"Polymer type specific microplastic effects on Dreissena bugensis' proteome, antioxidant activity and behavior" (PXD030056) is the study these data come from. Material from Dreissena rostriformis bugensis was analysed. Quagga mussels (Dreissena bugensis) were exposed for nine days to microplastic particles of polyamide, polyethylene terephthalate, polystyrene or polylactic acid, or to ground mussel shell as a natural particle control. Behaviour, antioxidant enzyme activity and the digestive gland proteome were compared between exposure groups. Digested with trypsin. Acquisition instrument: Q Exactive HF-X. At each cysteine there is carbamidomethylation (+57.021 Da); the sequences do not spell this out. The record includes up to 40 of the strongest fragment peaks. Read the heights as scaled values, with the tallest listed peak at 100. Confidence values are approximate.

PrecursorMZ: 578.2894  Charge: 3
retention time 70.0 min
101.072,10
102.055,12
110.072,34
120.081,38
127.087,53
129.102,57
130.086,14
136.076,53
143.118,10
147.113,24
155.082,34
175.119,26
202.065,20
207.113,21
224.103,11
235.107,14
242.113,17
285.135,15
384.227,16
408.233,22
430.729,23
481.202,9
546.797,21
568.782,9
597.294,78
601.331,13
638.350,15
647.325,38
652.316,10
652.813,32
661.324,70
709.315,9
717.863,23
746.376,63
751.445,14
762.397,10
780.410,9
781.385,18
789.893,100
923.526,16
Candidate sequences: {"GPSGLQGFEGRPGFNGR": "99%"}
Chemical formula: C75H113N25O23 | Precursor error: +1.3 ppm | Explained intensity: 61% | Backbone bonds with an ion: 8 of 16 | Protein match: Collagen IV NC1 domain-containing protein (DPMN_136098, A0A9D4G366) | Location: 254-270 | Residues the ladder does not order: G1-P2, Q6-G7, F8-E9, G10-R11, P12-G16
Peaks accounted for: y1 (175.119) | y6 (647.325) | y8++ (430.729) | y10++ (568.782) | y12++ (661.324) | y13++ (717.863) | y14++ (746.376) | y15++ (789.893) | b2 (155.082) | b3 (242.113) | b7 (597.294) | y12-H2O++ (652.316) | y12-NH3++ (652.813) | y15-NH3++ (781.385) | b3-H2O (224.103) | a2 (127.087) | imm(Q) (101.072) | imm(E) (102.055) | imm(F) (120.081)